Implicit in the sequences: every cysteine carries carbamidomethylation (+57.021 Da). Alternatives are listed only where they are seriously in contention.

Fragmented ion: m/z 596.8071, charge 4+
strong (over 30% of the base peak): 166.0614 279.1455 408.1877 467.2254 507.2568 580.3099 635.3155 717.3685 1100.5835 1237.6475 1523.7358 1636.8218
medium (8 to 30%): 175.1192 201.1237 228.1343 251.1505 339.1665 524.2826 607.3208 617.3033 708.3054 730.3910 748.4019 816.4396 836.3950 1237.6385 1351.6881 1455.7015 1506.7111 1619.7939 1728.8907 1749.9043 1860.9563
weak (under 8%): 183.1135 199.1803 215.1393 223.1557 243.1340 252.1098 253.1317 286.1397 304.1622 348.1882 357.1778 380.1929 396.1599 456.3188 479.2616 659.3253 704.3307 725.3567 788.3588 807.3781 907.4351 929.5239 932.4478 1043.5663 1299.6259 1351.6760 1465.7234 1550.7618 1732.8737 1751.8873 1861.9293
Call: [+27.9949]-HIEVQLLGDNHGNIVHLYER (confidence 90%)
Modified residues: formylation on the N-terminus
Chemical formula: C105H162N32O32
Calculated monoisotopic mass: 2383.2033 Da
Matched intensity: 85%
Bond coverage: 18 of 19
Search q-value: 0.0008
Source protein: Pyruvate carboxylase (SMACR_05967, A0A8S8ZUM7)
Species: Sordaria macrospora
Ions assigned: 166.0614 b1, 175.1192 y1, 215.1393 IE-CO internal, 228.1343 VQ internal, 243.1340 IE internal, 251.1505 a2, 252.1098 NH internal, 279.1455 b2, 286.1397 LGD internal, 304.1622 y2, 339.1665 EVQ-H2O internal, 357.1778 EVQ internal, 380.1929 a3, 408.1877 b3, 467.2254 y3, 479.2616 a4, 507.2568 b4, 580.3099 y4, 607.3208 a5, 617.3033 b5-H2O, 635.3155 b5, 717.3685 y5, 730.3910 b6-H2O, 748.4019 b6, 816.4396 y6, 929.5239 y7, 1043.5663 y8, 1100.5835 y9, 1237.6475 y10, 1351.6881 y11, 1455.7015 b13, 1506.7111 y13-NH3, 1523.7358 y13, 1550.7618 b14-H2O, 1619.7939 y14-NH3, 1636.8218 y14, 1732.8737 y15-NH3, 1749.9043 y15

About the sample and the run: The biological material was derived from Sordaria macrospora. Sample details: material: mycelium; medium: Sordaria Westergaard's medium with 50 nM biotin and 40 mg/L arginine; time: 4 days growth; treatment: biotin boost 10 µM, 30 min; extract: biotin affinity purification (Strep-Tactin). Digestion was done with trypsin. Acquisition instrument: Q Exactive HF. These are deconvoluted peaks, so an ion of higher charge, the precursor included, can appear at its 1+ m/z.